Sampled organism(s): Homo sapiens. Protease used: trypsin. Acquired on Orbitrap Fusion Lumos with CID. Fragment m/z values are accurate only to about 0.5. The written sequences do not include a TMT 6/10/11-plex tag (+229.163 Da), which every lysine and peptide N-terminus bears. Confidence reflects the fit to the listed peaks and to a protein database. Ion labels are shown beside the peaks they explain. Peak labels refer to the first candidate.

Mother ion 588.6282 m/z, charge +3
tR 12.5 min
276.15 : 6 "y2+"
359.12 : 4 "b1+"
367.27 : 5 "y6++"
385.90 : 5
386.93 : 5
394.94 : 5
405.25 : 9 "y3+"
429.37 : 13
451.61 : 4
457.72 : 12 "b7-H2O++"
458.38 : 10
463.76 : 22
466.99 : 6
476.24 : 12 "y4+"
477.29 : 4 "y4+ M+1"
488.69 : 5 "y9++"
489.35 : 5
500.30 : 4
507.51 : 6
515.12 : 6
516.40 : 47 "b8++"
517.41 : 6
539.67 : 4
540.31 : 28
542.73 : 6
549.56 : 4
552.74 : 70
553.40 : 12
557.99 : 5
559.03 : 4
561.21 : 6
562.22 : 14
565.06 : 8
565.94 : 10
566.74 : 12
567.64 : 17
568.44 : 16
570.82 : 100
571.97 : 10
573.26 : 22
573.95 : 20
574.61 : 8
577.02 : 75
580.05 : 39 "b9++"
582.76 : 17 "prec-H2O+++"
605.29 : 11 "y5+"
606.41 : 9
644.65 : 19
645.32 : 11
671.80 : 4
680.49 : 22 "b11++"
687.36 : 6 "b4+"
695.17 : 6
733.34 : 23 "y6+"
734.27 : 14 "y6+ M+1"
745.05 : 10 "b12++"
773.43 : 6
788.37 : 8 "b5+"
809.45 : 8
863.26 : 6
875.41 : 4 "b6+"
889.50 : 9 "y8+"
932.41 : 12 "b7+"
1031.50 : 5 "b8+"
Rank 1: EEAQTSGVQEAETR
P(correct): 0.90
PTMs: only the fixed ones
Chemical formula: C68[13C]4H119N20[15N]O30
Mass error: +5.2 ppm
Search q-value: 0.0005
From protein: EH domain-binding protein 1-like protein 1 (EHBP1L1, Q8N3D4)
Residues: 879-892
Order not fixed by the main ion series: E2-Q4, T13-R14